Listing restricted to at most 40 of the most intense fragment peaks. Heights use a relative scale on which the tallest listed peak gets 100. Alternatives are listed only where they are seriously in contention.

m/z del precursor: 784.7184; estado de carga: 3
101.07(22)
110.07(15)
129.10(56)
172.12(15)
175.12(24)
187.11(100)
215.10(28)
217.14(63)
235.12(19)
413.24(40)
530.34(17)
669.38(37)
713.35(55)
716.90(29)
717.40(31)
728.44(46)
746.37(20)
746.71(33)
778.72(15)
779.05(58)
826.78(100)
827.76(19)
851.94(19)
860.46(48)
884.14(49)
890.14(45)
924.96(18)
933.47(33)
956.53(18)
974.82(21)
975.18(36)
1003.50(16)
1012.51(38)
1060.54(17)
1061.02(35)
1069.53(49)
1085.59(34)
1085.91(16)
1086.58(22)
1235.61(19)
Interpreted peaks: Imm-Q at 101.07; y(1) at 175.12; a(2) at 187.11; b(2) at 215.10; y(6)(2+) at 413.24; y(10)(2+) at 669.38; y(17)(3+) at 713.35; y(18)(3+) at 746.37; y(18)(3+) M+1 at 746.71; precursor-H2O(3+) at 778.72; precursor-NH3(3+) at 779.05; y(13)(2+) at 851.94; y(14)-NH3(2+) at 924.96; y(14)(2+) at 933.47; y(16)-H2O(2+) at 1003.50; y(16)(2+) at 1012.51; y(17)-NH3(2+) at 1061.02; y(17)(2+) at 1069.53
Proposed peptides:
1) DVNGTYSYDQIRDLFRYAR [90%]
Elemental formula: C104H154N30O33; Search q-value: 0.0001; Source protein: beta-N-acetylhexosaminidase (Amuc_1924, B2UNM1); Species: Akkermansia muciniphila

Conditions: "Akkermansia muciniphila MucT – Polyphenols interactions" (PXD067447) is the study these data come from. The analysed material came from Akkermansia muciniphila ATCC BAA-835. The sample: strain: MucT (ATCC BAA-835); material: cells; medium: basal medium; treatment: vehicle control; time: 12 h. The enzyme used for digestion was trypsin. Fragment spectra were generated by HCD and measured on Orbitrap Exploris 480.